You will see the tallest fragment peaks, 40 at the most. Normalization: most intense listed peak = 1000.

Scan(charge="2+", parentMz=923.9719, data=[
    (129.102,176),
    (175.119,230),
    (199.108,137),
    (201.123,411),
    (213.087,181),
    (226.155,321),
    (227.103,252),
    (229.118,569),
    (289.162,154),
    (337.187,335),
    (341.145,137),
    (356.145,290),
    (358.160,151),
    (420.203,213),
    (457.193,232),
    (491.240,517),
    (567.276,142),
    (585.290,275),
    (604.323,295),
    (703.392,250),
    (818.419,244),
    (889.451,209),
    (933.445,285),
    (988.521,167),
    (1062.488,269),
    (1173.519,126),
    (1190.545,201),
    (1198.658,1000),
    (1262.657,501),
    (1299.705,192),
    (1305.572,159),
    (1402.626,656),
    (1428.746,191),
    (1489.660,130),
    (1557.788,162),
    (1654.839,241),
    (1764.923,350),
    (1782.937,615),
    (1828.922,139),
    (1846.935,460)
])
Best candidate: KPEETPIVM(ox)ENIQFR (confidence 60%) / anything else (confidence 40%)
Fragment matches: 175.119 is y1, 226.155 is b2, 337.187 is b3-H2O, 567.276 is b5-H2O, 585.290 is b5, 889.451 is y7-CH4SO, 988.521 is y8-CH4SO, 1198.658 is y10-CH4SO, 1262.657 is y10, 1299.705 is y11-CH4SO, 1428.746 is y12-CH4SO, 1557.788 is y13-CH4SO, 1654.839 is b14-H2O, 1846.935 is prec

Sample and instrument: The study covers Spodoptera frugiperda and Trichoplusia ni. Sample details: strain: Sf21; material: cells; extract: tryptic peptides, high pH reversed-phase prefractionated; method: MaxQuant Andromeda peak list, HCD FTMS. The proteins underwent trypsin digestion. Charge deconvolution was applied to those fragments whose charge was readable.